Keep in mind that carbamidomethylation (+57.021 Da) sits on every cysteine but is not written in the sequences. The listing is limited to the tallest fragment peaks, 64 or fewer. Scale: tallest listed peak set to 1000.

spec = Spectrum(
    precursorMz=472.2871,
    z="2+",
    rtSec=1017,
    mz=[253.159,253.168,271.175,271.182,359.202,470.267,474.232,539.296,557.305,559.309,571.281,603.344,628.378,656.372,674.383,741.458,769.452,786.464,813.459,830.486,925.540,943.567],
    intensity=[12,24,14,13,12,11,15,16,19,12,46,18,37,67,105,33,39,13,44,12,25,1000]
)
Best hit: LRAESVIR
Conf.: confident, 99%
Theoretical neutral mass: 942.5611 Da
Precursor error: -1.5 ppm
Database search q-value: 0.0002
Species: Caulobacter vibrioides
Stretches of unproven order: none
Peak assignments:
m/z 943.567: p+
m/z 674.383: y6+
m/z 656.372: b6+
m/z 813.459: y7-NH3+
m/z 769.452: b7+
m/z 628.378: a6+
m/z 741.458: a7+
m/z 253.168: b2-NH3+
m/z 557.305: b5+
m/z 603.344: y5+
m/z 539.296: b5-H2O+
m/z 271.175: y2-NH3+
m/z 830.486: y7+
m/z 470.267: b4+

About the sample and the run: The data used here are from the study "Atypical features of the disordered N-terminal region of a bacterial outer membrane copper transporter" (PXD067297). The sample material stems from Caulobacter vibrioides NA1000. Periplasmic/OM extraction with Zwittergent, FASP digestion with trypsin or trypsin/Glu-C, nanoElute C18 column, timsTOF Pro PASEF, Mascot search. Sample details: strain: NA1000; medium: PYE. Enzymatic digestion was performed using trypsin. Instrument | timsTOF Pro.